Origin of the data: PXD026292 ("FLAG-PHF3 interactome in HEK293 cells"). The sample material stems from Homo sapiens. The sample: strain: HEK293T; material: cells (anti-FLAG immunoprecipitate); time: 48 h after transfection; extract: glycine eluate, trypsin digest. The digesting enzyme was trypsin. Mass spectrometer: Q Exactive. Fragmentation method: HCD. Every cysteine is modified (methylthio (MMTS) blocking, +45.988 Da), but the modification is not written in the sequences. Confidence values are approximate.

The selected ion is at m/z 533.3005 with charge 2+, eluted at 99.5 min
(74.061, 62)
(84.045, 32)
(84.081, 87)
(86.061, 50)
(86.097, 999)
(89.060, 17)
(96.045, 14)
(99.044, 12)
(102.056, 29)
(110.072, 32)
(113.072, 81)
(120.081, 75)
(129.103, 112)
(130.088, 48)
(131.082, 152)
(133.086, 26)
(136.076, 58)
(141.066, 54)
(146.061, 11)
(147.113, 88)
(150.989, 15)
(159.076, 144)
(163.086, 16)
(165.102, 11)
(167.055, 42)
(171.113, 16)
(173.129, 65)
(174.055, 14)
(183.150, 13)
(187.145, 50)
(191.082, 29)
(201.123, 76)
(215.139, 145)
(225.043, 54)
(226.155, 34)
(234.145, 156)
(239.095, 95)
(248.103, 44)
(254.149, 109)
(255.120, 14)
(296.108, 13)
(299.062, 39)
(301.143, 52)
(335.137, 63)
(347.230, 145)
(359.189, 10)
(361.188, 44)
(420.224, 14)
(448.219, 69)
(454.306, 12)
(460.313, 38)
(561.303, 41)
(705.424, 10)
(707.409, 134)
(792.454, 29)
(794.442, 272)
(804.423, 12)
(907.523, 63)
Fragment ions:
immonium L/I 86.10
y(7) 794.44
y(2) 234.15
a(2) 131.08
internal-TL 215.14
y(3) 347.23
b(2) 159.08
y(6) 707.41
y(1)-H2O 129.10
b(3)-H2O 254.15
y(1) 147.11
immonium K-NH3 84.08
internal-LS 201.12
internal-LSGW[Trp->Kynurenin] 448.22
internal-LS-CO 173.13
internal-SGW[Trp->Kynurenin] 335.14
y(8) 907.52
immonium T 74.06
b(2)-H2O 141.07
internal-TL-CO 187.15
y(1)-NH3 130.09
internal-GW[Trp->Kynurenin]I 361.19
internal-GW[Trp->Kynurenin] 248.10
y(4) 460.31
b(4) 359.19
Interpretation: GTLSGW[Trp->Kynurenin]ILSK [fairly high, 90%]
Chemical formula: C48H80N12O15
Theoretical neutral mass: 1064.5866 Da
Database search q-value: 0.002
Protein match: Calnexin (CANX, P27824)
Location: 78-87
Organism: Homo sapiens
Neutral mass: 1064.586 Da